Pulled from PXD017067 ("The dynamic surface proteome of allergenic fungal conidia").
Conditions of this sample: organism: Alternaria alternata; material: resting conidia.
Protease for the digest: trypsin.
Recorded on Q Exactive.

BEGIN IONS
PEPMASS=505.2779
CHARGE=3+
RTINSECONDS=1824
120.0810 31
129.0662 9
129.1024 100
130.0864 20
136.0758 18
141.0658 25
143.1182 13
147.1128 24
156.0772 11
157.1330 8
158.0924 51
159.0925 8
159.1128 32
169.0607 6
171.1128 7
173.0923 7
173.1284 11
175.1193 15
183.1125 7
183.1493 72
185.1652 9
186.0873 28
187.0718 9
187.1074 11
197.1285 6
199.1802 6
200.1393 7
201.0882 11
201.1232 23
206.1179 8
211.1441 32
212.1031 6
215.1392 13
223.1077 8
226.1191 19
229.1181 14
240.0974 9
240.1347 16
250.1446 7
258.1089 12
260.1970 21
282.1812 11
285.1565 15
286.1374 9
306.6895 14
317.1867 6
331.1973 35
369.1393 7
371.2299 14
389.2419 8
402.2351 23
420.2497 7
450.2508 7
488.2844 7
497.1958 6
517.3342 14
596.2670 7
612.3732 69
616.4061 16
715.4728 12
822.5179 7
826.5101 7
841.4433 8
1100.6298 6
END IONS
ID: NAVEGAEQVVKEIK
Confidence: almost certain
Share of listed intensity explained: 35% | Bonds covered: 9 of 13 | Order taken from the database: N1-A2, G5-Q8
Identified fragments:
147.11,y1
260.20,y2
389.24,y3
517.33,y4
616.41,y5
715.47,y6
1100.63,y10
186.09,b2
285.16,b3
129.10,y1-H2O
130.09,y1-NH3
371.23,y3-H2O
826.51,y7-NH3
169.06,b2-NH3
158.09,a2
240.10,int. EGA-H2O
258.11,int. EGA
286.14,int. VEG